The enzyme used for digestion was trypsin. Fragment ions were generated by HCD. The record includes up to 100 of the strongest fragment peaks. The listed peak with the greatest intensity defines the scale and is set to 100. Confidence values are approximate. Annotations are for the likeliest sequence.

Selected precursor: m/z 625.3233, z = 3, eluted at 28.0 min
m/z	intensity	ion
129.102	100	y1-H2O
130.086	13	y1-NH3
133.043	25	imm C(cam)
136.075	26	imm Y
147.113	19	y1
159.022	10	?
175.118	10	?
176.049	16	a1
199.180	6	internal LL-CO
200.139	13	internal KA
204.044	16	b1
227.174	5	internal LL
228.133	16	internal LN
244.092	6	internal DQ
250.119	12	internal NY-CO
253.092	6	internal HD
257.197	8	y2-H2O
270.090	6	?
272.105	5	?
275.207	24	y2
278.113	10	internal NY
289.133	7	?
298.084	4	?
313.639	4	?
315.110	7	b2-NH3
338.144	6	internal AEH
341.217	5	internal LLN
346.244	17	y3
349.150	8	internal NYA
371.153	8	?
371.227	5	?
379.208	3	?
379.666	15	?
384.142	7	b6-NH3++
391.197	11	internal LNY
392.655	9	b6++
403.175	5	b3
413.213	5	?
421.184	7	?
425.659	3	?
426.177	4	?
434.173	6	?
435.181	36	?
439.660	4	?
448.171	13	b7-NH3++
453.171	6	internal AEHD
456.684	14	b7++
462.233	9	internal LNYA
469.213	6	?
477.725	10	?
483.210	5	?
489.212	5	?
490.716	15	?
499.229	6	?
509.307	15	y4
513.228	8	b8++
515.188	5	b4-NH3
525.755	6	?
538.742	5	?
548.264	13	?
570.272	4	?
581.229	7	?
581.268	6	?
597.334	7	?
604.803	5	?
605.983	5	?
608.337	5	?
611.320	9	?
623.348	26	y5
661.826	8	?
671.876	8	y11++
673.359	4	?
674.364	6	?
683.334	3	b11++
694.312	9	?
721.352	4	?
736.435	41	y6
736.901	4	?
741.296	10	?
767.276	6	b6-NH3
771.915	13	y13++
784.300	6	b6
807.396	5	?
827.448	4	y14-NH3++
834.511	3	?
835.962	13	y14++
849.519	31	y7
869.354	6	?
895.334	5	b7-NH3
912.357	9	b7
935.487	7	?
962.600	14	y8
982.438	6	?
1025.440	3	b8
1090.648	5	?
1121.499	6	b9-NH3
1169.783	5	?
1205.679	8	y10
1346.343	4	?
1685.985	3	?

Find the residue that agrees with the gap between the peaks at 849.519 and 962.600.
Gap: 113.081 | Match: leucine or isoleucine (L/I) | Residue mass: 113.084

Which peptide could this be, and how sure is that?
[Carbamyl]-C[Carbamidomethyl]KAEHDQLLLNYAKK (very high)

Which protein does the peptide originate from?
Lamin-B1 (LMNB1, P20700), residues 110 to 124.

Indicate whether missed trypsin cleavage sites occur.
Cleavage did not occur after K2 and K14; the total is 2.

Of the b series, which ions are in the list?
b1, b3, b6, b7, b8 and b11.

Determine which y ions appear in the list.
y1, y2, y3, y4, y5, y6, y7, y8, y10, y11, y13 and y14.